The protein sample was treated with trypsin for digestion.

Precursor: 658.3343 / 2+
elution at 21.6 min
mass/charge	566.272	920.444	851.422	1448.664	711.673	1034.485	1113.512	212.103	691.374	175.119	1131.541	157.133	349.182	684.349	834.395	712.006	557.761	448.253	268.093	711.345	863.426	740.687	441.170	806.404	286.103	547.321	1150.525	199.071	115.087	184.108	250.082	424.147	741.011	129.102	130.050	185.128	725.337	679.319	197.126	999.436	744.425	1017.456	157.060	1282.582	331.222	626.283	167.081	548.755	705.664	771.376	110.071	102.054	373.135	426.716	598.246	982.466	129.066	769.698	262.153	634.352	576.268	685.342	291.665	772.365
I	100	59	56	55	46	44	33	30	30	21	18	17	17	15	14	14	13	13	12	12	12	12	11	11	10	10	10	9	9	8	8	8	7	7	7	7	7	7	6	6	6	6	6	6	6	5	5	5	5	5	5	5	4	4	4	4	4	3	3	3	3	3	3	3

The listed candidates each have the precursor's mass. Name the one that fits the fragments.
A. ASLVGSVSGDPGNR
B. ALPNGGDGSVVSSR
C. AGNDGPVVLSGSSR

B, i.e. ALPNGGDGSVVSSR. b and y ions matched to peaks: 1 for A, 14 for B and 4 for C.

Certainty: 99%
Identified fragments:
- y1, 175.119
- y2, 262.153
- y3, 349.182
- y4, 448.253
- y5, 547.321
- y6, 634.352
- y7, 691.374
- y8, 806.404
- y9, 863.426
- y10, 920.444
- y11, 1034.485
- y12, 1131.541
- y12(2+), 566.272
- b2, 185.128
- y11-NH3, 1017.456
- y12-NH3(2+), 557.761
- a2, 157.133
- internal PN-CO, 184.108
- internal PN, 212.103
- internal PNGGD, 441.170